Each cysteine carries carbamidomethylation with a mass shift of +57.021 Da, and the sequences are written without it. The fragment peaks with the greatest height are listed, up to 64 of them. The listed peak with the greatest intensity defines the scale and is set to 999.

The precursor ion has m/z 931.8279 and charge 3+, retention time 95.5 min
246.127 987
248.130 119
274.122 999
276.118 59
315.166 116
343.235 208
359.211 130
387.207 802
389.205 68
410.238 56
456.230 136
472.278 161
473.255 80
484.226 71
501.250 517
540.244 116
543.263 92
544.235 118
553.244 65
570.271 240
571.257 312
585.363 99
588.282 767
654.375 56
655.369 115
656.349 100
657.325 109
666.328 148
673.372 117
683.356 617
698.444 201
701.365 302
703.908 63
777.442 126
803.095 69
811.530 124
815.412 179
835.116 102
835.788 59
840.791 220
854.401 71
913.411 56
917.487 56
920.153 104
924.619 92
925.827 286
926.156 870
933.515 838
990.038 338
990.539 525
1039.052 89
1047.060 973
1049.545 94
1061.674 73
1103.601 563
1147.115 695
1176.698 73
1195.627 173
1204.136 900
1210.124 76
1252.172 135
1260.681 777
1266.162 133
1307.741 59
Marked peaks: 343.24 = y3 +PVK; 472.28 = y4 +E; 585.36 = y5 +L; 698.44 = y6 +L; 811.53 = y7 +L; 924.62 = y8 +L; 1061.67 = y9 +H; 1176.70 = y10 +D; 1307.74 = y11 +M; 654.38 = y11 2+; 703.91 = y12 2+ +V; 777.44 = y13 2+ +F; 990.04 = y17 2+; 1047.06 = y18 2+ +N; 1103.60 = y19 2+ +I; 1147.12 = y20 2+ +S; 1204.14 = y21 2+ +N; 803.10 = y21 3+; 1260.68 = y22 2+ +I; 840.79 = y22 3+; 274.12 = b2 +CI; 387.21 = b3 +I; 501.25 = b4 +N; 588.28 = b5 +S; 701.37 = b6 +I; 815.41 = b7 +N; 1195.63 = y21-NH3 2+; 1252.17 = y22-NH3 2+; 484.23 = b4-NH3; 570.27 = b5-H2O; 571.26 = b5-NH3; 683.36 = b6-H2O; 913.41 = b8-NH3; 246.13 = a2; 359.21 = a3; 473.26 = a4; 673.37 = a6; 925.83 = parent-H2O 3+; 926.16 = parent-NH3 3+; 315.17 = int. INS; 990.54 = y17 2+ iso1
Sequences that fit:
1) CIINSINDPNVFVMDHLLLLEPVK (confidence 99%)
Molecular formula: C126H205N31O36S2 | Monoisotopic mass: 2792.4605 Da | Cleavages seen: 17 of 23 | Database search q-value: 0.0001 | Neutral mass: 2792.462 Da | Stretches of unproven order: C1-I2, D8-V11, P22-K24

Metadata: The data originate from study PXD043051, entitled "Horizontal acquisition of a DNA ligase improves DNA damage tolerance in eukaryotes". The sample originates from Adineta vaga. The sample: material: whole animal soluble protein extract. Protease used: trypsin. MS used: timsTOF Pro.